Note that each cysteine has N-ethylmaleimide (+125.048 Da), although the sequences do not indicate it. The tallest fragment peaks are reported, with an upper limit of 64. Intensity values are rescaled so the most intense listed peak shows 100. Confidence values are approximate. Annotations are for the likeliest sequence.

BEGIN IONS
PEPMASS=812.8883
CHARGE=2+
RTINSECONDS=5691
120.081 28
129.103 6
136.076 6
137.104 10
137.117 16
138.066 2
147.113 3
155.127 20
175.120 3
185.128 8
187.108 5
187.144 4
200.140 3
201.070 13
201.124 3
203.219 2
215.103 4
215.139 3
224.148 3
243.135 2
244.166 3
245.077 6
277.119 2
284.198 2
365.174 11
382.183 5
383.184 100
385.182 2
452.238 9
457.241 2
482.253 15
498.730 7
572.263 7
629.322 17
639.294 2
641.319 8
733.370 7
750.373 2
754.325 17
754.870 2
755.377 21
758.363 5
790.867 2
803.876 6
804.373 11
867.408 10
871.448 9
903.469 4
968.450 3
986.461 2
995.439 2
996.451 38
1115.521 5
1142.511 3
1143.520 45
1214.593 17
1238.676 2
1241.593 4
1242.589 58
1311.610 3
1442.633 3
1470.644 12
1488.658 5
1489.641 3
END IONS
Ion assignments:
* 120.08 = immonium F
* 137.12 = y1-H2O+
* 155.13 = y1+
* 187.11 = a2+
* 215.10 = b2+
* 215.14 = IE-CO internal
* 243.14 = IE internal
* 245.08 = ED internal
* 277.12 = EF internal
* 365.17 = y2-H2O+
* 383.18 = y2+
* 482.25 = y3+
* 498.73 = b8++
* 572.26 = b9++
* 629.32 = y4+
* 639.29 = b5+
* 641.32 = y9++
* 754.33 = b6+
* 755.38 = y11++
* 758.36 = y5+
* 803.88 = precursor-H2O++
* 804.37 = precursor-NH3++
* 867.41 = b7+
* 871.45 = y6+
* 968.45 = a8+
* 996.45 = b8+
* 1115.52 = y8+
* 1143.52 = b9+
* 1214.59 = a10+
* 1242.59 = b10+
* 1470.64 = b11+
Interpretation: DVER[Label:13C(6)15N(4)]EDIEFVCK[Label:13C(6)15N(2)] (0.99)
Error: +3.1 ppm; Cleavages seen: 11 of 11; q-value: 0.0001; Protein match: T-complex protein 1 subunit delta (CCT4, Q9VK69); Position in protein: 321-332; Organism: Drosophila melanogaster; Precursor neutral mass: 1623.762 Da; Order not shown by the fragments: none

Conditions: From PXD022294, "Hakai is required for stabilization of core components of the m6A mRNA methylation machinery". Sampled organism(s): Drosophila melanogaster. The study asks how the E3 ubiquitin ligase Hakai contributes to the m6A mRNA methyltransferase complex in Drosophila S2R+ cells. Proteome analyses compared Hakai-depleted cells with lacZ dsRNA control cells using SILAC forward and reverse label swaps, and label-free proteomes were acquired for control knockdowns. Sample details: strain: S2R+; material: cells; silac mix: Hakai knockdown (heavy) vs lacZ control knockdown (light), forward. Proteins were subjected to digestion with trypsin. Mass spectrometer: Q Exactive Plus. Fragmentation method: HCD.